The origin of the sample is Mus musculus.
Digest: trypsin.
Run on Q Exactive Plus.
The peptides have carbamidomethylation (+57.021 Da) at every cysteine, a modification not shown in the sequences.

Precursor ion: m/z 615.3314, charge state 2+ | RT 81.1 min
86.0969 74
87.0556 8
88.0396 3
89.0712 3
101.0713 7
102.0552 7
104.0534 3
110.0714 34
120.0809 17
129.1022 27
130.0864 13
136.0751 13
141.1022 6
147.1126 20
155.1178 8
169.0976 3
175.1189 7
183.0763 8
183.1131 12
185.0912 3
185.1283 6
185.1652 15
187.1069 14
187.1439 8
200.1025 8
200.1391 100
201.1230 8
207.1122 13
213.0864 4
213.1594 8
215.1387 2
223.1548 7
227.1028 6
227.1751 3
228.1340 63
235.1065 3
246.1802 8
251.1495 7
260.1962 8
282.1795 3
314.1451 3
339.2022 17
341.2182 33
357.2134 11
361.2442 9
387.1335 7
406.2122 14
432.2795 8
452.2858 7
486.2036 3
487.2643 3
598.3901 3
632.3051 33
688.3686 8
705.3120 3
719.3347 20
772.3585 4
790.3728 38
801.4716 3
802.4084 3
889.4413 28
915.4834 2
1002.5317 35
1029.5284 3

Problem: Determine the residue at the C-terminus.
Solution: K (lysine).

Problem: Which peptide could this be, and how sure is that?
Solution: NILVASPECVK
P(correct): 99%

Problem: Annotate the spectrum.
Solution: y_1 +K at 147.1126 | y_2 +V at 246.1802 | y_3 +C at 406.2122 | y_5 +PE at 632.3051 | y_6 +S at 719.3347 | y_7 +A at 790.3728 | y_8 +V at 889.4413 | y_9 +L at 1002.5317 | b_2 +NI at 228.1340 | b_3 +L at 341.2182 | y_1-18 at 129.1022 | y_1-17 at 130.0864 | y_7-18 at 772.3585 | a_1 at 87.0556 | a_2 at 200.1391 | int. SP at 185.0912 | int. LV-28 at 185.1652 | int. LV at 213.1594 | int. PE at 227.1028 | int. IL at 227.1751 | int. PEC at 387.1335 | int. PECV at 486.2036 | immonium L/I at 86.0969 | immonium E at 102.0552